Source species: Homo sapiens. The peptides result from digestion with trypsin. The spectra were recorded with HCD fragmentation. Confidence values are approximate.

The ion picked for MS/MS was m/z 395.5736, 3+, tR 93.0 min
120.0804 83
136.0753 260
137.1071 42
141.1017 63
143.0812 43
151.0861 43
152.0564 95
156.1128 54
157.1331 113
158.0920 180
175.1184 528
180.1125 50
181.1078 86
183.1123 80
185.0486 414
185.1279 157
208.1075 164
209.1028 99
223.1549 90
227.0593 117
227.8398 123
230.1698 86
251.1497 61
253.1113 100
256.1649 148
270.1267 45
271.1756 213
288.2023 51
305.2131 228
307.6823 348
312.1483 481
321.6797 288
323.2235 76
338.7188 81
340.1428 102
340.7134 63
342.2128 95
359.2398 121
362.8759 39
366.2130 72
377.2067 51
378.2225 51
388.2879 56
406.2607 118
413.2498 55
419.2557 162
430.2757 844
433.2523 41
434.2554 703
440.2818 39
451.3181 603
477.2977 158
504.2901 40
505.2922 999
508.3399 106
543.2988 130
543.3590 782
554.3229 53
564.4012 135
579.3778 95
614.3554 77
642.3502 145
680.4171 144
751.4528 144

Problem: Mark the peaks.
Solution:
505.2922  b2
430.2757  y4
543.3590  y5
434.2554  b1
175.1184  y1
321.6797  b3^2+
305.2131  whole tag
271.1756  y2-NH3
158.0920  y1-NH3
477.2977  a2
185.1279  internal LA
256.1649  internal LAA
642.3502  b3
751.4528  y7
680.4171  y6
359.2398  y3
406.2607  a1
157.1331  internal LA-CO
209.1028  internal AH
342.2128  y3-NH3
223.1549  internal HL-CO
181.1078  internal AH-CO
614.3554  a3
340.7134  y6^2+
251.1497  internal HL
413.2498  y4-NH3
288.2023  y2
378.2225  b4^2+
143.0812  internal AA

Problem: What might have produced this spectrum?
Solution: (+304.21)-EAHLAALR, 99%

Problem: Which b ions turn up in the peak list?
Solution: b1, b2, b3 and b4.